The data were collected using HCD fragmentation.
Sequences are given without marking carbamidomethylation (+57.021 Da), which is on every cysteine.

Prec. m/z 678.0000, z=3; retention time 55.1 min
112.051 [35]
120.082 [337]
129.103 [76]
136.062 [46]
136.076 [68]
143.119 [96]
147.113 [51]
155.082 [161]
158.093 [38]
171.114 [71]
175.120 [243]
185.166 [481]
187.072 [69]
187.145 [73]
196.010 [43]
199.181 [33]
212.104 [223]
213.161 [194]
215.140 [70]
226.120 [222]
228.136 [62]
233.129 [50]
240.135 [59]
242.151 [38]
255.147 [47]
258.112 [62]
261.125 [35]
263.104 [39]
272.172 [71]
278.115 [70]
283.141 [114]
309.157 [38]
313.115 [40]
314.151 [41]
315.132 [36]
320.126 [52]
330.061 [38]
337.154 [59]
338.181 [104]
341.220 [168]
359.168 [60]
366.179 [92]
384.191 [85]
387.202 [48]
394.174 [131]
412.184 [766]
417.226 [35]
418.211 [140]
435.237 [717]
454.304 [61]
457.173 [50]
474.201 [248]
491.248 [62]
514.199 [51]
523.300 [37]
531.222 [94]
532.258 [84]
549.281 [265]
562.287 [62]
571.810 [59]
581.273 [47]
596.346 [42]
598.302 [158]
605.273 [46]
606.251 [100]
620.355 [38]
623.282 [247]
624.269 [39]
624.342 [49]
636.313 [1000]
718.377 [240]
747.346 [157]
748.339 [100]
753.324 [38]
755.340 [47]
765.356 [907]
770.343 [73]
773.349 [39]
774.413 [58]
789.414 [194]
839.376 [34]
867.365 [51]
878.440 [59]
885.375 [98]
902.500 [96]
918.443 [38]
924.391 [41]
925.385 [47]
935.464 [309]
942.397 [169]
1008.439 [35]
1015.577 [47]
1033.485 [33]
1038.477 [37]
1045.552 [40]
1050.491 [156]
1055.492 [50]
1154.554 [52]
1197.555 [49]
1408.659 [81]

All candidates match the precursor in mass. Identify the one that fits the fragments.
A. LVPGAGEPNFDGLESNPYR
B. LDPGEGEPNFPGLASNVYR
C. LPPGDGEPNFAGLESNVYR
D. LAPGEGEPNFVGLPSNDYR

Answer: A, LVPGAGEPNFDGLESNPYR. The b and y ions that match come to 14 for A, 2 for B, 3 for C and 2 for D.

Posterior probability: 0.99
Ion assignments:
  175.120 y1
  338.181 y2
  435.237 y3
  549.281 y4
  636.313 y5
  765.356 y6
  878.440 y7
  935.464 y8
  1050.491 y9
  1197.555 y10
  1408.659 y12
  213.161 b2
  624.342 b7
  1154.554 b12
  158.093 y1-NH3
  417.226 y3-H2O
  418.211 y3-NH3
  532.258 y4-NH3
  747.346 y6-H2O
  918.443 y8-NH3
  185.166 a2
  596.346 a7
  143.119 internal GL-CO
  155.082 internal PG
  171.114 internal GL
  187.072 internal GE
  212.104 internal PN
  226.120 internal PGA
  233.129 internal PY-CO
  258.112 internal AGE
  261.125 internal PY
  263.104 internal FD
  283.141 internal PGAG
  315.132 internal GAGE
  320.126 internal FDG
  412.184 internal PGAGE
  474.201 internal PNFD
  531.222 internal PNFDG
  120.082 imm. F
  136.076 imm. Y